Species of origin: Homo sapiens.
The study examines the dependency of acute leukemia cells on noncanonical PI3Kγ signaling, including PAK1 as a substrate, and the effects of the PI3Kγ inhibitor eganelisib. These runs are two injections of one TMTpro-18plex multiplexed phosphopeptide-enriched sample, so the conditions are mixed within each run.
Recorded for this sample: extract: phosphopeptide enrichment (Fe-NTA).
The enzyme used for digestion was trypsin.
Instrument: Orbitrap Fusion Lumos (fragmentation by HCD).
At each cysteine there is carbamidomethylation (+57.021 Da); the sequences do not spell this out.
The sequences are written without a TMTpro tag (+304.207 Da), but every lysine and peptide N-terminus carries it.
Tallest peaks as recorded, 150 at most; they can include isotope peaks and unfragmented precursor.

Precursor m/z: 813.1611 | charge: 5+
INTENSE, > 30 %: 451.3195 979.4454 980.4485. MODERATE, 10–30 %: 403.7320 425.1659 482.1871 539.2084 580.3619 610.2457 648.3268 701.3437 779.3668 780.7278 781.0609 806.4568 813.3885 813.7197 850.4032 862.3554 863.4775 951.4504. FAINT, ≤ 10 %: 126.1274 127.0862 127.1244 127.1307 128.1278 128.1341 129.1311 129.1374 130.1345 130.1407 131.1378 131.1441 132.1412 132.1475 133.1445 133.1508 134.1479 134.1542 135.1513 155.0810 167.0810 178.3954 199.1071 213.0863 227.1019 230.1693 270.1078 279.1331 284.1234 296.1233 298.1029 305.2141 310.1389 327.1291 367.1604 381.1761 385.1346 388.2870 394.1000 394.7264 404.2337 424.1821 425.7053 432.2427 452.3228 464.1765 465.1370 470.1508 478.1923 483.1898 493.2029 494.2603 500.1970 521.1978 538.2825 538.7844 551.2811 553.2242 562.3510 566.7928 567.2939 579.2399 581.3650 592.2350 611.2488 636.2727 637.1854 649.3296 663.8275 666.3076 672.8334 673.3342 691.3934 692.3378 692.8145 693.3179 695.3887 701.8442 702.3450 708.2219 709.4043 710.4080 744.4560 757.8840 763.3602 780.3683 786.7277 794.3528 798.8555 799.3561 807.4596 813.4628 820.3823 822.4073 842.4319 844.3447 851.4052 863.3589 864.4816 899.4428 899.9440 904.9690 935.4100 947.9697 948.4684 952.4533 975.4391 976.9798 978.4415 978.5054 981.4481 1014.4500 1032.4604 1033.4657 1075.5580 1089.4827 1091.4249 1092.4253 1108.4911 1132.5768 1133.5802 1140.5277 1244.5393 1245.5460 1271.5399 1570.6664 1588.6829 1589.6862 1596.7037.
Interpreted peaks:
451.3195: y1 +K
580.3619: y2 +E
709.4043: y3 +E
806.4568: y4 +P
403.7320: y4^2
863.4775: y5 +G
432.2427: y5^2
978.5054: y6 +D
1075.5580: y7 +P
538.2825: y7^2
1132.5768: y8 +G
566.7928: y8^2
672.8334: y10^2 +PD
701.3437: y11^2 +G
757.8840: y12^2 +L
822.4073: y13^2 +E
899.4428: y15^2 +PG
947.9697: y16^2 +P
648.3268: b5
779.3668: b6 +M
850.4032: b7 +A
979.4454: b8 +E
562.3510: y2-18
691.3934: y3-18
394.7264: y4-18^2
663.8275: y10-18^2
692.3378: y11-18^2
1588.6829: b15-98
951.4504: a8
127.0862: GP-28 internal
155.0810: GP internal
199.1071: EP-28 internal
213.0863: PD internal
227.1019: EP internal
270.1078: DGP internal
284.1234: DAP internal
310.1389: PPD internal
327.1291: GPDG internal
367.1604: DGPP internal
381.1761: DAPP internal
385.1346: PDDG internal
394.1000: EPS[Phospho] internal
425.1659: PPDD internal
465.1370: AEPS[Phospho] internal
482.1871: PPDDG internal
494.2603: PPGEL internal
539.2084: PDGPDG internal
551.2811: PPGELG internal
579.2399: PPDDGP internal
637.1854: PS[Phospho]EAGD internal
305.2141: whole tag
126.1274: reporter
127.1244: reporter
127.1307: reporter
128.1278: reporter
128.1341: reporter
129.1311: reporter
129.1374: reporter
130.1345: reporter
130.1407: reporter
131.1378: reporter
131.1441: reporter
132.1412: reporter
132.1475: reporter
133.1445: reporter
133.1508: reporter
134.1479: reporter
134.1542: reporter
135.1513: reporter
404.2337: y4^2 13C
452.3228: y1 13C
483.1898: PPDDG internal 13C
538.7844: y7^2 13C
567.2939: y8^2 13C
581.3650: y2 13C
649.3296: b5 13C
673.3342: y10^2 13C
701.8442: y11^2 13C
702.3450: y11^2 13C2
710.4080: y3 13C
780.3683: b6 13C
807.4596: y4 13C
851.4052: b7 13C
864.4816: y5 13C
899.9440: y15^2 13C
948.4684: y16^2 13C
952.4533: a8 13C
980.4485: b8 13C
981.4481: b8 13C2
1133.5802: y8 13C
1589.6862: b15-98 13C
Suggested sequence: GGGGDMAEPS[Phospho]EAGDAPPDDGPPGELGPDGPDGPEEK
Reliability: firm, 99%
Mods: phosphorylation on S10
Theoretical neutral mass: 4060.7654 Da
Bond coverage: 18 of 35
Source protein: U1 small nuclear ribonucleoprotein 70 kDa (SNRNP70, P08621)
Residues: 311-346
Organism: Homo sapiens
Precursor neutral mass: 4060.769 Da